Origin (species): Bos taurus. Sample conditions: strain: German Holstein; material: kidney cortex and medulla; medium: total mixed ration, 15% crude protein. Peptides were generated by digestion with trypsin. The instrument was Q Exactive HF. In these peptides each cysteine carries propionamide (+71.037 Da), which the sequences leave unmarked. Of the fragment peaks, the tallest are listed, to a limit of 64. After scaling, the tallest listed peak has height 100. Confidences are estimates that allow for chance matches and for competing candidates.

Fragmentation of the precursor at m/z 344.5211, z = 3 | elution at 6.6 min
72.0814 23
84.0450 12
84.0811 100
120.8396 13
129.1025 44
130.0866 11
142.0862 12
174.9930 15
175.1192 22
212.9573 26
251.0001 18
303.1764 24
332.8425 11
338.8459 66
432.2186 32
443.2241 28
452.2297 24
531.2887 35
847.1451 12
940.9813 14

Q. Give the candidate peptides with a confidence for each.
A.
#1 KEDKVEQR (prob. 99%)

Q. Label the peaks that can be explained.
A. 175.1192 -> y1, 303.1764 -> y2, 432.2186 -> y3, 531.2887 -> y4, 452.2297 -> y7^2+, 443.2241 -> y7-H2O^2+, 338.8459 -> parent-NH3^3+, 72.0814 -> immonium V, 84.0450 -> immonium E-H2O, 84.0811 -> immonium K-NH3

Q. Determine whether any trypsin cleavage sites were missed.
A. missed=2; after K1 and K4.

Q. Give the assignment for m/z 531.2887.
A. m/z 531.2887, ion y4, the last 4 residues (VEQR), charge 1+.